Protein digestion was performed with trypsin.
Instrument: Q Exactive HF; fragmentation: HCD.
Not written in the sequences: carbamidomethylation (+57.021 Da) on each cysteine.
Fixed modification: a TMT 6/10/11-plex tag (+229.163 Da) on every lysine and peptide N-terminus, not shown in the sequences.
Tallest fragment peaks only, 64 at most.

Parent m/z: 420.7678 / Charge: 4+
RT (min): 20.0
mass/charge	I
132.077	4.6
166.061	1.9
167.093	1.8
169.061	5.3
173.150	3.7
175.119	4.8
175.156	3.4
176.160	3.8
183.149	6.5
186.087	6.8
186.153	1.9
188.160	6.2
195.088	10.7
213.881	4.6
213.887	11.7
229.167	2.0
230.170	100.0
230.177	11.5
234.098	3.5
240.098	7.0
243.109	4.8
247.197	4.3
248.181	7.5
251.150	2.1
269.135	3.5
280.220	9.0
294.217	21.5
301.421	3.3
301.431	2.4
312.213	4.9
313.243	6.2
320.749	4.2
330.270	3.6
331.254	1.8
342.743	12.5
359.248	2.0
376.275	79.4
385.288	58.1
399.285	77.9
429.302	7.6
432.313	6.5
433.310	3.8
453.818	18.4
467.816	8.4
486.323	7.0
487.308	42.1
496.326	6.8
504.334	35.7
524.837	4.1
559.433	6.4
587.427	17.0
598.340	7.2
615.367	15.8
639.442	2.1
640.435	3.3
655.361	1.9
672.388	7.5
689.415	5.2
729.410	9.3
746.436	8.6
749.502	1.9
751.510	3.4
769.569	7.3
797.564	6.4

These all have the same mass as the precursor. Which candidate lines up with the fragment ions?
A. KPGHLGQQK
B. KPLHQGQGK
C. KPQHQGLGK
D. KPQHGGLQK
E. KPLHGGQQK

Choice E, KPLHGGQQK.

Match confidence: secure
Fragment assignments:
HG-CO internal 167.093
GQ internal 186.087
HG internal 195.088
tag ion 230.170
GGQ internal 243.109
LH internal 251.150
b1 2+ 294.217
b4 3+ 312.213
b2 2+ 342.743
y1-NH3 359.248
y1 376.275
b3 2+ 399.285
b4 2+ 467.816
y2-H2O 486.323
y2-NH3 487.308
b5 2+ 496.326
y2 504.334
b6 2+ 524.837
a1 559.433
b1 587.427
y3-NH3 615.367
y4-NH3 672.388
y4 689.415
y5-NH3 729.410
y5 746.436
a3 769.569
b3 797.564